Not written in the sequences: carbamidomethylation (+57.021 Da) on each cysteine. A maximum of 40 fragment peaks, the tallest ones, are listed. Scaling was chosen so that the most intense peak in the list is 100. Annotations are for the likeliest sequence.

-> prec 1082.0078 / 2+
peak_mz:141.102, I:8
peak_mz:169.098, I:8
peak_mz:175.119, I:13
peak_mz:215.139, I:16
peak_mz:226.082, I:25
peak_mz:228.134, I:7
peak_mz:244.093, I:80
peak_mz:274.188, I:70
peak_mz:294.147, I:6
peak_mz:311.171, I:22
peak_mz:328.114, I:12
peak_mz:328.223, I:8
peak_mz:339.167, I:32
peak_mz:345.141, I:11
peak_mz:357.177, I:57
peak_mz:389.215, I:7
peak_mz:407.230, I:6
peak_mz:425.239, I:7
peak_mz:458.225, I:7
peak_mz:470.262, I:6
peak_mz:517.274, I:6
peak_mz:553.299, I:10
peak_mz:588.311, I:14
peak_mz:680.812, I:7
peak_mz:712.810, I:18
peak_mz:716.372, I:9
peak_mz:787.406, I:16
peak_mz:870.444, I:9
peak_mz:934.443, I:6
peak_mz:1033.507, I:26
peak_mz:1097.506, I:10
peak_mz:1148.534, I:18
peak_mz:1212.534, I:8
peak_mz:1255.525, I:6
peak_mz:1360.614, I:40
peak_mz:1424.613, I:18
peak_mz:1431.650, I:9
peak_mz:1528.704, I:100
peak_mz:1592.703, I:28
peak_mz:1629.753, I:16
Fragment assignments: 175.119 (y1), 274.188 (y2), 389.215 (y3), 517.274 (y4), 588.311 (y5), 716.372 (y6), 787.406 (y7), 934.443 (y8), 1097.506 (y9), 1212.534 (y10), 1424.613 (y12), 712.810 (y12^2), 1592.703 (y14), 244.093 (b2), 357.177 (b3), 470.262 (b4), 870.444 (y8-CH4SO), 1033.507 (y9-CH4SO), 1148.534 (y10-CH4SO), 1360.614 (y12-CH4SO), 680.812 (y12-CH4SO^2), 1431.650 (y13-CH4SO), 1528.704 (y14-CH4SO), 1629.753 (y15-CH4SO), 226.082 (b2-H2O), 339.167 (b3-H2O), 553.299 (b5-H2O), 141.102 (int. PA-CO), 169.098 (int. PA), 215.139 (int. LT), 228.134 (int. NL), 328.114 (int. PDD), 328.223 (int. LLT)
Assignment: ENLLTPAPDDYM(ox)AQAQDVR
Estimated probability: 99%
Next best: n/a
Modified residues: oxidation on M12 | Chemical formula: C91H143N25O34S | Calculated mass: 2161.9950 Da | Share of listed intensity explained: 92% | Bonds covered: 15 of 18 | Protein: Uncharacterized protein (TDE_2734, Q73J42) | Protein's organism: Treponema denticola | Neutral mass: 2162.001 Da | Residues the ladder does not order: E1-N2, P6-A7, P8-D9

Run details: Material from Treponema denticola ATCC 35405 was analysed. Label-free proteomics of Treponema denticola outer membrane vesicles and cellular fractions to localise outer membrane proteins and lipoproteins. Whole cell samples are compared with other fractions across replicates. Experimental condition: strain: ATCC 35405. Peptides were generated by digestion with trypsin. Run on Q Exactive, fragmented with HCD.